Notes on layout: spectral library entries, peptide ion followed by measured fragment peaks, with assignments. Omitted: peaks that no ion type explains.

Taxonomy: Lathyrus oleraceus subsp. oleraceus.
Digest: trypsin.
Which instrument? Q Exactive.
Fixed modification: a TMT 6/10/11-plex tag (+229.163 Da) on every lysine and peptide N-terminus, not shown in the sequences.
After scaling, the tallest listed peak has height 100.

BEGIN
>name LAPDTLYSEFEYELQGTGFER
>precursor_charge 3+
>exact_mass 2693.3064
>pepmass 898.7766
# | mass/charge | rel_int [%] | label
----- | ----- | ----- | -----
1 | 120.08 | 49 | imm(F)
2 | 136.08 | 85 | imm(Y)
3 | 158.09 | 4 | y1-17
4 | 175.12 | 29 | y1
5 | 177.10 | 6 | int GF-28
6 | 189.09 | 3 | int DT-28
7 | 197.13 | 5 | int TL-18
8 | 199.07 | 6 | int DT-18
9 | 205.10 | 6 | int GF
10 | 215.14 | 4 | int TL
11 | 217.08 | 12 | int DT
12 | 230.17 | 26 | cleaved tag
13 | 242.15 | 4 | int LQ
14 | 249.12 | 13 | int EF-28
15 | 259.11 | 5 | int EF-18
16 | 265.12 | 12 | int EY-28
17 | 275.10 | 4 | int EY-18
18 | 277.12 | 27 | int EF
19 | 287.14 | 7 | y2-17
20 | 293.11 | 17 | int EY
21 | 296.12 | 5 | int PDT-18
22 | 304.16 | 8 | y2
23 | 314.13 | 3 | int PDT
24 | 315.26 | 13 | a1
25 | 334.14 | 3 | int GFE
26 | 343.25 | 32 | b1
27 | 362.13 | 6 | int YSE-18
28 | 364.15 | 4 | int SEF
29 | 380.15 | 3 | int YSE
30 | 386.30 | 6 | a2
31 | 414.29 | 63 | b2
32 | 434.20 | 3 | y3-17
33 | 451.23 | 9 | y3
34 | 491.22 | 2 | y4-17
35 | 508.25 | 18 | y4
36 | 609.30 | 9 | y5
37 | 626.37 | 58 | b4
38 | 648.31 | 3 | y6-18
39 | 649.29 | 5 | y6-17
40 | 666.32 | 47 | y6
41 | 699.42 | 6 | a5
42 | 709.41 | 39 | b5-18
43 | 727.42 | 100 | b5
44 | 776.37 | 4 | y7-18
45 | 777.35 | 12 | y7-17
46 | 794.38 | 19 | y7
47 | 812.51 | 20 | a6
48 | 822.49 | 20 | b6-18
49 | 840.50 | 92 | b6
50 | 907.46 | 30 | y8
51 | 975.58 | 8 | a7
52 | 1003.57 | 25 | b7
53 | 1018.50 | 3 | y9-18
54 | 1036.51 | 18 | y9
55 | 1072.59 | 15 | b8-18
56 | 1090.60 | 8 | b8
57 | 1191.65 | 3 | a9
58 | 1199.57 | 24 | y10
59 | 1201.63 | 5 | b9-18
60 | 1219.65 | 18 | b9
61 | 1328.61 | 10 | y11
62 | 1475.68 | 6 | y12
END
Reliability: 0.99